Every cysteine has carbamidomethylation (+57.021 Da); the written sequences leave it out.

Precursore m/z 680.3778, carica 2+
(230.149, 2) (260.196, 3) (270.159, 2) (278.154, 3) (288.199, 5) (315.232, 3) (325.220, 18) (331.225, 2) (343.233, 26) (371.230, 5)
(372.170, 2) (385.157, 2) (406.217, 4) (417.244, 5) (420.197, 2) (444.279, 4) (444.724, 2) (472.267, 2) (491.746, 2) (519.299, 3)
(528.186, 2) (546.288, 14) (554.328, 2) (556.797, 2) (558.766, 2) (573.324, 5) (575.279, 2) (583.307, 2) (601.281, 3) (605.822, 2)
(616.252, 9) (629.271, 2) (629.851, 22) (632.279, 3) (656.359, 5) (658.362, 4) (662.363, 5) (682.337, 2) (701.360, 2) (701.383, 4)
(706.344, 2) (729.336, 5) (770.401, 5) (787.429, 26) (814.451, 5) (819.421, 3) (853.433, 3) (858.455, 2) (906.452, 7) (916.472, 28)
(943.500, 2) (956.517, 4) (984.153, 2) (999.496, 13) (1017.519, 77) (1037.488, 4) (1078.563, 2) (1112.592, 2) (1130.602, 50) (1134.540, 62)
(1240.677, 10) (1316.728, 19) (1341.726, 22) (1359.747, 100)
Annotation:
b2: 230.149
y2: 288.199
b3-H2O: 325.220
b3: 343.233
y3: 417.244
b4: 444.279
y4: 546.288
y9-H2O(2+): 556.797
b5: 573.324
y10(2+): 629.851
b6: 701.383
y6-NH3: 770.401
y6: 787.429
y7: 916.472
b8: 943.500
y8-H2O: 999.496
y8: 1017.519
y9-H2O: 1112.592
y9: 1130.602
y10-H2O: 1240.677
precursor: 1359.747
Matches:
1) TKLTEQLEELR (confidence 99%)
Formula: C58H102N16O21 | Monoisotopic mass: 1358.7405 Da | Precursor mass error: +0.4 ppm | Cleavages seen: 9 of 10 | From protein: Apolipoprotein A-I (LOC113077258, A0A6P6N8U2) | Position in protein: 192-202 | Neutral mass: 1358.741 Da | Residues whose order the peaks leave open: L10-R11
Looks chimeric with: NIPMSYHIQMK (2+), giving y2 278.154, y6 819.421, y7 906.452, y8 1037.488, y9 1134.540

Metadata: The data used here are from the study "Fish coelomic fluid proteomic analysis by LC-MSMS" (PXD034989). Proteins were digested with trypsin. MS used: timsTOF Pro.